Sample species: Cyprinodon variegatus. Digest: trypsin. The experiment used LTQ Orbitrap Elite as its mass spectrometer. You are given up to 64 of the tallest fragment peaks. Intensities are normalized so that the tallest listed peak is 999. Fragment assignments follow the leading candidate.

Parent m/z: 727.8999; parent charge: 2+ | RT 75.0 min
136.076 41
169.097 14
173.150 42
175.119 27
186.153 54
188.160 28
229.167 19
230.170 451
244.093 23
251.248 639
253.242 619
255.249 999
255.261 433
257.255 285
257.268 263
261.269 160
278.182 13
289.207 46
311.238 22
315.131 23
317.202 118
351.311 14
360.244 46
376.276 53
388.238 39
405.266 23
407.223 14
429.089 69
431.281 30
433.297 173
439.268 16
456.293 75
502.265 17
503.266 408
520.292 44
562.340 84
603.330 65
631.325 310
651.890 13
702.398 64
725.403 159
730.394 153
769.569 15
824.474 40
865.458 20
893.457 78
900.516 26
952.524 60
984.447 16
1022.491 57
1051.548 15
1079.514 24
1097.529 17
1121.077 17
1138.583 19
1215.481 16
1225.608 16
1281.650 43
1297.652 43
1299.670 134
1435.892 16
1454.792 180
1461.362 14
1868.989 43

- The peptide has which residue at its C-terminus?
  Lysine (K).

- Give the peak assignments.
  230.170 is tag ion, 503.266 is b3, 631.325 is b4, 1454.792 is precursor, 433.297 is y2, 725.403 is y4, 730.394 is b5, 317.202 is b1, 562.340 is y3, 893.457 is b6, 603.330 is a4, 702.398 is a5, 952.524 is y6, 1022.491 is b7, 376.276 is y1, 289.207 is a1, 360.244 is a2, 136.076 is Imm-Y, 824.474 is y5, 388.238 is b2, 1079.514 is b8, 315.131 is internal-ADQ, 865.458 is a6, 1138.583 is y8

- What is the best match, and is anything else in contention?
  {"[+229.1629]-SADQVYEGK[+229.1629]": 0.99}

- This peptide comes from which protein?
  Aldehyde oxidase 6 (A0A3Q2DJQ9), residues 728 to 736 (not unique: other genes encoding it, 2).

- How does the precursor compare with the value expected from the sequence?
  The expected m/z is 727.8982, making the error +2.3 ppm.